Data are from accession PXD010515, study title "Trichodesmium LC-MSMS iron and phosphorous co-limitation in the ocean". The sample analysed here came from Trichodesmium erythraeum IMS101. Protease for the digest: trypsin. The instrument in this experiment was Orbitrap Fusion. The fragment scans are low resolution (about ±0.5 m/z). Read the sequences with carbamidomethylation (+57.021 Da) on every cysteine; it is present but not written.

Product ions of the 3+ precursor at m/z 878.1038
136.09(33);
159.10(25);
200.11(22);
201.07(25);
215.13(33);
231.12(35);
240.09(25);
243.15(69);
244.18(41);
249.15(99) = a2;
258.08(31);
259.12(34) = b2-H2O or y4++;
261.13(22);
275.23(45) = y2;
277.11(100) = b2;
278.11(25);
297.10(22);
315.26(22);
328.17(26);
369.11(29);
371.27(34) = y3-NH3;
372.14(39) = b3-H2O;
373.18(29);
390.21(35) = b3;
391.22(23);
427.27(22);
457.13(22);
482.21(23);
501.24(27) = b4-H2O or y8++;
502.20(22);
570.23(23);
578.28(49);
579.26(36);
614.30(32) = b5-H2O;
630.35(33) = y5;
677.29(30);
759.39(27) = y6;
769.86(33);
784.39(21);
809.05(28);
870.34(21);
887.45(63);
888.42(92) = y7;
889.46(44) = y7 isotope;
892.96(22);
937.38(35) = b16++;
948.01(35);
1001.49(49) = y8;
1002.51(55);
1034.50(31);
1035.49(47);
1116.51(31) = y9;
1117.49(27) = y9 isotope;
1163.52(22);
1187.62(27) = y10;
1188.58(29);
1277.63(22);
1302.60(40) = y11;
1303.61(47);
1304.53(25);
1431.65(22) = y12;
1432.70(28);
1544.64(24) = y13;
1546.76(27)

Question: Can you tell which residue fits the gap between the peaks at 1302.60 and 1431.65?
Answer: A residue mass of 129.04, that of glutamate (E), matches the observed gap of 129.05.

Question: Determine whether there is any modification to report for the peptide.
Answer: None to report.

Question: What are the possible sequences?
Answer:
1. EFLELAQQELEDADLEENQLKK (0.99)

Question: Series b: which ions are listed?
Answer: b2, b3 and b16.

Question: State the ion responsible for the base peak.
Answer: The peak at m/z 277.11 is the ion b2, which here means the first 2 residues (EF), charge 1+.

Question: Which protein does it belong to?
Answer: Putative signal transduction protein with Nacht domain (Tery_2632, Q111J7), residues 65 to 86.